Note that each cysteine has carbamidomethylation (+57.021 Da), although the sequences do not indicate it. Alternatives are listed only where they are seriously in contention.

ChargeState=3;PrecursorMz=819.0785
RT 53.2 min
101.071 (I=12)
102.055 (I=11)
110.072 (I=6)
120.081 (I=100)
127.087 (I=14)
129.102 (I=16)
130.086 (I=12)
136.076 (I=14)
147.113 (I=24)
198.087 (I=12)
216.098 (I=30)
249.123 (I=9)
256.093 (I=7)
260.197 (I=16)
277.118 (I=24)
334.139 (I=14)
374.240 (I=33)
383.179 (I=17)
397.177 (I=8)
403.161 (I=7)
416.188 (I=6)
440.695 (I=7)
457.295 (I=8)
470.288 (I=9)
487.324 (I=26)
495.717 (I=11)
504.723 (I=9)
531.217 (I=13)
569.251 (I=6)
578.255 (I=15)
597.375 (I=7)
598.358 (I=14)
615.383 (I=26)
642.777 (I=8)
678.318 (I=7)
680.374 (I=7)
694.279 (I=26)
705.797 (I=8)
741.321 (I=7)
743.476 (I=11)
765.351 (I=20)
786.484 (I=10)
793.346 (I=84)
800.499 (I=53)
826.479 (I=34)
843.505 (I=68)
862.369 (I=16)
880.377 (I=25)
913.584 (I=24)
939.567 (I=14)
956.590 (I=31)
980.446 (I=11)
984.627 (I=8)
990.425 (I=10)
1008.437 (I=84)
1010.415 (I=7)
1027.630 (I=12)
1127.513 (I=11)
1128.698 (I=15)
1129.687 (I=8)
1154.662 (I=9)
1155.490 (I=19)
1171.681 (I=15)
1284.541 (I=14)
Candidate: DSGRDYVSQFEGSALGK[+43.0058]QLNLK
Match confidence: 90%
Close rivals: none close
Molecular formula: C105H167N31O37; Precursor error: -0.1 ppm; Explained intensity: 81%; Bonds covered: 17 of 21; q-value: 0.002; Protein match: Apolipoprotein A-I (APOA1, P02647); Residues: 48-69; Protein's organism: Homo sapiens; Precursor neutral mass: 2454.214 Da; Stretches of unproven order: D1-R4, G12-S13
Identified fragments:
| m/z | ion |
|---|---|
| 101.071 | imm(Q) |
| 102.055 | imm(E) |
| 120.081 | imm(F) |
| 129.102 | y1-H2O |
| 130.086 | y1-NH3 |
| 136.076 | imm(Y) |
| 147.113 | y1 |
| 198.087 | internal-SQ-H2O |
| 216.098 | internal-SQ |
| 249.123 | internal-FE-CO |
| 260.197 | y2 |
| 277.118 | internal-FE |
| 334.139 | internal-FEG |
| 374.240 | y3 |
| 397.177 | b7 2+ |
| 416.188 | b4 |
| 440.695 | b8 2+ |
| 470.288 | y8-NH3 2+ |
| 487.324 | y4 |
| 495.717 | b9-H2O 2+ |
| 504.723 | b9 2+ |
| 531.217 | b5 |
| 569.251 | b10-H2O 2+ |
| 578.255 | b10 2+ |
| 598.358 | y5-NH3 |
| 615.383 | y5 |
| 642.777 | b11 2+ |
| 694.279 | b6 |
| 705.797 | b13-H2O 2+ |
| 741.321 | b14-H2O 2+ |
| 765.351 | a7 |
| 786.484 | y6 |
| 793.346 | b7 |
| 826.479 | y7-NH3 |
| 843.505 | y7 |
| 862.369 | b8-H2O |
| 880.377 | b8 |
| 939.567 | y8-NH3 |
| 956.590 | y8 |
| 980.446 | a9 |
| 990.425 | b9-H2O |
| 1008.437 | b9 |
| 1027.630 | y9 |
| 1154.662 | y11-NH3 |
| 1171.681 | y11 |
| 1284.541 | b11 |

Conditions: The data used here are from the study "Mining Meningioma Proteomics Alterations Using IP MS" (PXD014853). The material is from Homo sapiens. Sample details: material: brain tumor tissue lysate; treatment: immunoprecipitation with anti-ANXA2 antibody; extract: ANXA2 immunoprecipitate, SDS-PAGE separated. Digestion protease: trypsin. The spectra come from Q Exactive, and fragmentation was by HCD.